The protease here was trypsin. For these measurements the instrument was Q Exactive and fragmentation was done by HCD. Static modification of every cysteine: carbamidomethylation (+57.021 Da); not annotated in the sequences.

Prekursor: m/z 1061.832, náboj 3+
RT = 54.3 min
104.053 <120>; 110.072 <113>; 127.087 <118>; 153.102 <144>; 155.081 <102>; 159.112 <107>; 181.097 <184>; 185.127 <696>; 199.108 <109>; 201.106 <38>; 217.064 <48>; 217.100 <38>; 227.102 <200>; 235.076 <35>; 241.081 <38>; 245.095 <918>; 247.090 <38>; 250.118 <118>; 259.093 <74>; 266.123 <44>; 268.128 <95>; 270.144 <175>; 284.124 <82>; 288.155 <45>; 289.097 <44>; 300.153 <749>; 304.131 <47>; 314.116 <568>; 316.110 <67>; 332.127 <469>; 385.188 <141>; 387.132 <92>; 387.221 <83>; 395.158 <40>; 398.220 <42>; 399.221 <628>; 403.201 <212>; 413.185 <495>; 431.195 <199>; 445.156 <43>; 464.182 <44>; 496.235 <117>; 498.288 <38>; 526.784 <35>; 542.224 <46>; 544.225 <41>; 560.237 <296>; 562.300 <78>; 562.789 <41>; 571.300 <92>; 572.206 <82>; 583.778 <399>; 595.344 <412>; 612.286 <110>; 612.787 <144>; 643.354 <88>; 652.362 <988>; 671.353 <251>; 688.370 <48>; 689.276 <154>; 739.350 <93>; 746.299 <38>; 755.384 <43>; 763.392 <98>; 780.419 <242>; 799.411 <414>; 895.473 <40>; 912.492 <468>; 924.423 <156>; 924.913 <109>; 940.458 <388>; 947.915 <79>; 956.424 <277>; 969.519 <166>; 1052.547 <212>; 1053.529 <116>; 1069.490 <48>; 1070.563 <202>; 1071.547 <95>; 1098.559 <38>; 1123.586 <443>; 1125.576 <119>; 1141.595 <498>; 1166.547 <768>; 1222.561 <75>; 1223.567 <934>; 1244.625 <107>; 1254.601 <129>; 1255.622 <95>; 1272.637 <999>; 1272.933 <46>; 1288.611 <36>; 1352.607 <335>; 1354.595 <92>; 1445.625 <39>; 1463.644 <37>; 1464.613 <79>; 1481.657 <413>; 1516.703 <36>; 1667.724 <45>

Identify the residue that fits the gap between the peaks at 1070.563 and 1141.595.
Gap: 71.032 | Match: alanine (A) | Residue mass: 71.037

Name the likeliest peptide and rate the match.
TSVVFHQLGTAMPM(ox)SVEEGPECQGPVVDR(+10) - 98%

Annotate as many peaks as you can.
104.05  imm. M
110.07  imm. H
127.09  internal GP-CO
155.08  internal GP
185.13  y(1)
199.11  internal PE-CO
217.06  internal M(ox)S-H2O
217.10  internal PM(ox)-CO
227.10  internal PE
235.08  internal M(ox)S
241.08  internal EE-H2O
245.10  internal PM(ox)
259.09  internal EE
266.12  internal HQ
270.14  b(3)-H2O
284.12  internal EGP
288.16  b(3)
289.10  internal CQ
300.15  y(2)
304.13  internal TAM
314.12  internal PM(ox)S-H2O
316.11  internal EEG
332.13  internal PM(ox)S
387.13  internal PEC
387.22  b(4)
399.22  y(3)
431.20  internal PM(ox)SV
498.29  y(4)
526.78  b(10)-H2O²⁺
560.24  internal PM(ox)SVE
562.30  b(11)-H2O²⁺
562.79  b(11)-NH3²⁺
571.30  b(11)²⁺
583.78  y(10)²⁺
595.34  y(5)
612.29  y(11)²⁺
612.79  y(11)²⁺ isotope
643.35  a(6)
652.36  y(6)
671.35  b(6)
689.28  internal PM(ox)SVEE
763.39  y(7)-NH3
780.42  y(7)
799.41  b(7)
895.47  b(8)-NH3
912.49  b(8)
924.42  y(17)-CH4SO²⁺
940.46  y(8)
947.92  y(17)-NH3²⁺
956.42  y(17)²⁺
969.52  b(9)
1052.55  b(10)-H2O
1053.53  b(10)-NH3
1069.49  y(9)
1070.56  b(10)
1123.59  b(11)-H2O
1141.60  b(11)
1166.55  y(10)
1223.57  y(11)
1255.62  b(12)-NH3
1272.64  b(12)
1352.61  y(12)
1463.64  y(13)-H2O
1464.61  y(13)-NH3
1481.66  y(13)
1516.70  b(14)

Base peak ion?
The signal at m/z 1272.637 is annotated b(12): the first 12 residues (TSVVFHQLGTAM), charge 1+.

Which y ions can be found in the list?
y1, y2, y3, y4, y5, y6, y7, y8, y9, y10, y11, y12, y13 and y17.

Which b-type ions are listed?
b3, b4, b6, b7, b8, b9, b10, b11, b12 and b14.

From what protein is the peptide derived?
DNA-directed RNA polymerase I subunit RPA12 (POLR1H, Q9P1U0), residues 57 to 85.